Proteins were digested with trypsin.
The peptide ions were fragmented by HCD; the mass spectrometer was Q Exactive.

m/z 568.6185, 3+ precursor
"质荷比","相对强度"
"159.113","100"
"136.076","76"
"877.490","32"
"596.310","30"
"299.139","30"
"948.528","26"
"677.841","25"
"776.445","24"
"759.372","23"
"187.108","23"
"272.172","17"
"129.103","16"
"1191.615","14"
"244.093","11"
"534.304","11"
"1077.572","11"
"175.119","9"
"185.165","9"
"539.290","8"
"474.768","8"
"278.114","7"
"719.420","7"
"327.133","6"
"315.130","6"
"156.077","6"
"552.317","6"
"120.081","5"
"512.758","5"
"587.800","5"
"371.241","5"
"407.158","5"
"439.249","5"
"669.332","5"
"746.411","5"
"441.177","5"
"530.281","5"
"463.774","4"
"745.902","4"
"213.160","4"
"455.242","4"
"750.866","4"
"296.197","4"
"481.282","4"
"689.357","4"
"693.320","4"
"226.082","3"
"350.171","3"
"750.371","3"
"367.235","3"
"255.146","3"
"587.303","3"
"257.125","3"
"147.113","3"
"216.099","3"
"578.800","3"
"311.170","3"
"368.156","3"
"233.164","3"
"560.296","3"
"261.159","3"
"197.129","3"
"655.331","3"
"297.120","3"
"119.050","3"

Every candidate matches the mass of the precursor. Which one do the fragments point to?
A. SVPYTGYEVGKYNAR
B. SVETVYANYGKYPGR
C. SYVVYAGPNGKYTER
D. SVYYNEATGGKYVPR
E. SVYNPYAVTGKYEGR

D. b and y ions matched: 4 for A, 4 for B, 3 for C, 18 for D and 6 for E.

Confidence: 99%
Labelled peaks:
136.076: immonium Y
159.113: a2
175.119: y1
187.108: b2
197.129: VP internal
216.099: TGG internal
226.082: NE-H2O internal
244.093: NE internal
255.146: y2-NH3
272.172: y2
278.114: YN internal
297.120: NEA-H2O internal
299.139: YY-CO internal
315.130: NEA internal
327.133: YY internal
350.171: b3
371.241: y3
407.158: YNE internal
439.249: y8++
441.177: YYN internal
474.768: y9++
530.281: y10-H2O++
534.304: y4
539.290: y10++
587.303: y11-H2O++
587.800: y11-NH3++
596.310: y11++
669.332: y12-NH3++
677.841: y12++
719.420: y6
750.371: y13-H2O++
750.866: y13-NH3++
759.372: y13++
776.445: y7
877.490: y8
948.528: y9
1077.572: y10
1191.615: y11